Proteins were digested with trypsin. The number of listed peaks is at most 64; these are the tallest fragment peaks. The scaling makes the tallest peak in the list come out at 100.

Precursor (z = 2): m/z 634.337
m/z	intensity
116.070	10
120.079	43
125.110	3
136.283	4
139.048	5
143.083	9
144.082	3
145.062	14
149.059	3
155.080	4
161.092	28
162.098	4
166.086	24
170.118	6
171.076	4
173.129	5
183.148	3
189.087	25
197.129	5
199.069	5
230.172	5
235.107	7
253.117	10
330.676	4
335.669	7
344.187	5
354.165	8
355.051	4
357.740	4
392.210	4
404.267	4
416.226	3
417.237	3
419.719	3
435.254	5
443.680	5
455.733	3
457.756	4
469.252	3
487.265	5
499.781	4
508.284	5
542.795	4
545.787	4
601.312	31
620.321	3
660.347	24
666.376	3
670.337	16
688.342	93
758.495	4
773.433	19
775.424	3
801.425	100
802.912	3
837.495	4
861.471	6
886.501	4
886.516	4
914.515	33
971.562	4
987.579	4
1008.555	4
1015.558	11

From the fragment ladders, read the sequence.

From precursor m/z 634.337 and charge 2+, the neutral mass comes to 1266.659 Da.

With water plus a proton (19.018) as the starting point, the y ladder from the C-terminus reads:
y1 166.086: +147.068 = F
y2 253.117: +87.031 = S
y3 354.165: +101.048 = T
From the end of the y ladder to the whole peptide (MH+): 913.50 = a stretch that the mass alone does not identify

b ladder from the N-terminus, baseline proton = 1.007:
b2 416.226: +415.219 = a gap that could be A + D, or E + G, after taking off the terminal +229.16
b3 487.265: +71.039 = A
b4 601.312: +114.047 = N
b5 688.342: +87.030 = S
b6 801.425: +113.083 = L/I
b7 914.515: +113.090 = L/I
b8 1015.558: +101.043 = T
What remains between the final b ion and the whole peptide (MH+, less water)? 234.10 = a gap that could be A + Y, or F + S, or H + P

Putting the steps together: {415.219}ANSLLTSF. This is not a full sequence. Each L may be isoleucine.

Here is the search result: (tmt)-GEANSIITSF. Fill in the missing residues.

(tmt)-GE weighs 415.227, for the gap of 415.219.
The peptide's calculated mass is 1266.666 Da.

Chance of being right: 99%
Marked peaks: 166.086 = y1; 253.117 = y2; 354.165 = y3; 416.226 = b2; 487.265 = b3; 601.312 = b4; 688.342 = b5; 801.425 = b6; 914.515 = b7; 1015.558 = b8; 235.107 = y2-H2O; 469.252 = b3-H2O; 670.337 = b5-H2O; 660.347 = a5; 773.433 = a6; 886.516 = a7; 161.092 = int(TS-CO); 171.076 = int(TS-H2O); 189.087 = int(TS); 120.079 = imm(F)